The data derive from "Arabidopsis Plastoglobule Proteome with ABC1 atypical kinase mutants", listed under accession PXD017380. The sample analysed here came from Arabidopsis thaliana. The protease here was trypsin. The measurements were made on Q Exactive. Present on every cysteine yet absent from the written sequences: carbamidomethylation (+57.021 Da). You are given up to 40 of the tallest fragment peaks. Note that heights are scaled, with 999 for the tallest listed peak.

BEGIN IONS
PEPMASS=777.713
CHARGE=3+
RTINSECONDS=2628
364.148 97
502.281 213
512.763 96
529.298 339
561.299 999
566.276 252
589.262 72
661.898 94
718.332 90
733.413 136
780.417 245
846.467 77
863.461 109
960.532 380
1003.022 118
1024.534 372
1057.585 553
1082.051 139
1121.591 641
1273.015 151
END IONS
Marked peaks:
- y4, 566.276
- y6, 780.417
- y8, 1024.534
- y8 2+, 512.763
- y9, 1121.591
- y9 2+, 561.299
- y4-CH4SO, 502.281
- y8-CH4SO, 960.532
- y9-CH4SO, 1057.585
- y9-CH4SO 2+, 529.298
Peptide call: DGVSFEVAQYNPPFTLPFM[+15.9949]R (prob. 60%)
Observed mass: 2330.117 Da